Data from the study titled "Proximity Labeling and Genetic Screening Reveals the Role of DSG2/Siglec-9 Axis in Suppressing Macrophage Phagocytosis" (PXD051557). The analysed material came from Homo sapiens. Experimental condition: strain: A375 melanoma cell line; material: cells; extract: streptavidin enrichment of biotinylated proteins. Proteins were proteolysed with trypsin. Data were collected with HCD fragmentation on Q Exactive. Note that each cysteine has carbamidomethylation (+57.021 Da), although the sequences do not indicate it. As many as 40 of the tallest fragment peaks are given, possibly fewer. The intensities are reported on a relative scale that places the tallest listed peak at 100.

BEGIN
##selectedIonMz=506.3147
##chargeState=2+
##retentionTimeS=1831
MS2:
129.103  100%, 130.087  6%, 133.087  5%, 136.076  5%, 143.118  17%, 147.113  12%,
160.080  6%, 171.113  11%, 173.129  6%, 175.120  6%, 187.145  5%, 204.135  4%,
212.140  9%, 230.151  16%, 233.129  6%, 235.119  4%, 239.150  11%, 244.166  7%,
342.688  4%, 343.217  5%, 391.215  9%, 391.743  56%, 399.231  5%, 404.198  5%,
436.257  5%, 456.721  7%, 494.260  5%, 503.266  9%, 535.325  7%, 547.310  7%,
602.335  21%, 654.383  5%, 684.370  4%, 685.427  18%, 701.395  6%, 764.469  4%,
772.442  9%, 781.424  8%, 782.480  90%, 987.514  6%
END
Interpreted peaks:
- y1, 147.113
- y6, 685.427
- y6++, 343.217
- y7, 782.480
- y7++, 391.743
- b2, 230.151
- b7, 764.469
- y1-H2O, 129.103
- y1-NH3, 130.087
- b2-H2O, 212.140
- int PPLQ, 436.257
- int PPLQV, 535.325
Candidate sequences:
1. TKPPLQVTK, probability 99%
Elemental formula: C46H82N12O13
Monoisotopic mass: 1010.6124 Da
Precursor mass error: +2.4 ppm
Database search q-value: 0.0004
Protein match: Cyclin-dependent kinase 13 (CDK13, Q14004)
Location: 539-547
Organism: Homo sapiens
Neutral mass: 1010.615 Da